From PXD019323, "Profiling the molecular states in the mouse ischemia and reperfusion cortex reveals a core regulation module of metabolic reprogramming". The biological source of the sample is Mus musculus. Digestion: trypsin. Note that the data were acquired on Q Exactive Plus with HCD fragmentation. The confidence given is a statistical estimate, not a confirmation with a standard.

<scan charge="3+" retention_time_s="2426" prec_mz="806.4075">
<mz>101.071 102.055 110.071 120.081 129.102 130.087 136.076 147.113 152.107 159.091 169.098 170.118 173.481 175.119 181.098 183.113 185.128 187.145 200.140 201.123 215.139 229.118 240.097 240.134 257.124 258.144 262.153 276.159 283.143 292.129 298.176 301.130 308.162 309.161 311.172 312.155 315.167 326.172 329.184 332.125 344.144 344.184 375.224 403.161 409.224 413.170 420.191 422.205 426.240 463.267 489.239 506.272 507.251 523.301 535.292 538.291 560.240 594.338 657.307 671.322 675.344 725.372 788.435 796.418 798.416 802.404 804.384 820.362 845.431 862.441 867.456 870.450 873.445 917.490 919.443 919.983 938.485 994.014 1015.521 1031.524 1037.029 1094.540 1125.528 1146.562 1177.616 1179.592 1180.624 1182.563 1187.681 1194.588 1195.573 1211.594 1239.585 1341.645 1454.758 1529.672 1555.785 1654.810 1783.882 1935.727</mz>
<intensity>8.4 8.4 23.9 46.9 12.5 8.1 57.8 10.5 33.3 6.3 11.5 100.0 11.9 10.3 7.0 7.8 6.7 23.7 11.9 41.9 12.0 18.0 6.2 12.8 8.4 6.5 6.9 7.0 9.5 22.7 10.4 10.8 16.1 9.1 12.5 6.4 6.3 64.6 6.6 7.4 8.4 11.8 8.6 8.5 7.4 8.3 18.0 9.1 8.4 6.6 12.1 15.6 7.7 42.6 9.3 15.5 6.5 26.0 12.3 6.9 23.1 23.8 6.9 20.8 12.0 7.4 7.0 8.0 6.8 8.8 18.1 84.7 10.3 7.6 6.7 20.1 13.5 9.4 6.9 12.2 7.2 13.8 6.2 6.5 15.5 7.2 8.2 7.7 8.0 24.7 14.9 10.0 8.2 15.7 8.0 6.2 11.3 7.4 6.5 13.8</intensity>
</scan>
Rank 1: EK[+86.0368]YQQVTLFYNELHYVEK
Probability: 0.90
PTMs: hydroxyisobutyrylation on K2
Calculated monoisotopic mass: 2416.1951 Da
Precursor mass error: +2.3 ppm
Intensity explained: 32%
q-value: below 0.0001
From protein: Formin-like protein 2 (Fmnl2, A2APV2)
Location: 872-889
Observed mass: 2416.201 Da
Fragment assignments: 101.071 = Q immonium | 102.055 = a1 | 110.071 = H immonium | 120.081 = F immonium | 129.102 = y1-H2O | 130.087 = y1-NH3 | 136.076 = Y immonium | 147.113 = y1 | 258.144 = y2-H2O | 276.159 = y2 | 311.172 = internal QVT-H2O | 326.172 = b2-H2O | 329.184 = internal QVT | 344.184 = b2 | 375.224 = y3 | 420.191 = internal YQQ | 489.239 = b3-H2O | 507.251 = b3 | 538.291 = y4 | 671.322 = y10^2 | 675.344 = y5 | 788.435 = y6 | 862.441 = b6 | 917.490 = y7 | 1031.524 = y8 | 1194.588 = y9 | 1341.645 = y10 | 1454.758 = y11 | 1555.785 = y12